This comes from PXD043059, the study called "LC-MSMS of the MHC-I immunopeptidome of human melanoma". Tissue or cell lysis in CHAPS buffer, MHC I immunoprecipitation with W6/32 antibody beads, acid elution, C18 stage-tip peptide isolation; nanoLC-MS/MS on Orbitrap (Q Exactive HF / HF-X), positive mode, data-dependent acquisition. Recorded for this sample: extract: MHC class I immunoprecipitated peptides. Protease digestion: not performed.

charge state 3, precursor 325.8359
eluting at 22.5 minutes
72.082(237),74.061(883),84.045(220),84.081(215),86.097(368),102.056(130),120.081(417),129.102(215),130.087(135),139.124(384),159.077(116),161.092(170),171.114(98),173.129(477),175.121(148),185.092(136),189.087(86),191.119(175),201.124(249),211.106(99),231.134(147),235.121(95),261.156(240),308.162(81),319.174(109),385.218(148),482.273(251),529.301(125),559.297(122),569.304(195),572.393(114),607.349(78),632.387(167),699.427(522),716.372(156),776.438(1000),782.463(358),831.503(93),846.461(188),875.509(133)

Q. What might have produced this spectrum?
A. TSAFSPHTK (99%)

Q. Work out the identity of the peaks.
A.
y1++	74.06
imm(K-NH3)	84.08
imm(F)	120.08
y1-H2O	129.10
y1-NH3	130.09
a2	161.09
b2	189.09
y2-NH3	231.13
y3	385.22
y4	482.27
y5	569.30
y6	716.37

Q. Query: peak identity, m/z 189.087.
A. Peak at m/z 189.087, assigned b2: the first 2 residues (TS), charge 1+.

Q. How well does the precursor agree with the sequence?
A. The calculated value is m/z 325.8347, and the resulting error is +3.8 ppm.

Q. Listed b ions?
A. b2.